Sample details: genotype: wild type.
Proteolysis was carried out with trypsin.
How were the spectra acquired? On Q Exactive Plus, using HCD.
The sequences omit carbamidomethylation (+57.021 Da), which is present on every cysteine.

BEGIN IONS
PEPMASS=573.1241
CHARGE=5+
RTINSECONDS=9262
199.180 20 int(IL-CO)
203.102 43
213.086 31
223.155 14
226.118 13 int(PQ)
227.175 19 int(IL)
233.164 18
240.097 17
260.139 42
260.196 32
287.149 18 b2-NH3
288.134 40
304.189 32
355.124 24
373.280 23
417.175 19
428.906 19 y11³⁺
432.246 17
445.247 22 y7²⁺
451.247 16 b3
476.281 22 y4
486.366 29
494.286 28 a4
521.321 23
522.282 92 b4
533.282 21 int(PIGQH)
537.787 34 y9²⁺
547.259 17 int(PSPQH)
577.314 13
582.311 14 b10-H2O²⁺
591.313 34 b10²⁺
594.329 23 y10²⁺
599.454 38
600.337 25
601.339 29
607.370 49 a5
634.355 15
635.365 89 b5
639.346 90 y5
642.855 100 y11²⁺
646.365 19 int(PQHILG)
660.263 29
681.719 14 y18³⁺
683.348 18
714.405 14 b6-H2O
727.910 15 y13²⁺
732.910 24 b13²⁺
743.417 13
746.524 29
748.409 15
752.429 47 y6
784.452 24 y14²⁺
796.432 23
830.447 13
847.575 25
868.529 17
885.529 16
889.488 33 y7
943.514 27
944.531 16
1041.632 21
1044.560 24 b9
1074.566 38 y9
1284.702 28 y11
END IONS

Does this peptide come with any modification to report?
No modifications to list.

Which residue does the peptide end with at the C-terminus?
Residue: arginine (R).

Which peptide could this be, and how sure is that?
{"FRFALPSPQHILGLPIGQHIYLSTR": "99%"}

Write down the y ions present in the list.
y4, y5, y6, y7, y9, y10, y11, y13, y14 and y18.

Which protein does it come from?
NADH-cytochrome b5 reductase 3 (Cyb5r3, Q9DCN2), residues 60 to 84.

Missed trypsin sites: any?
n = 1; after R2.

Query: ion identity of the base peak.
The peak at m/z 642.855 is y11²⁺: the last 11 residues (PIGQHIYLSTR), charge 2+.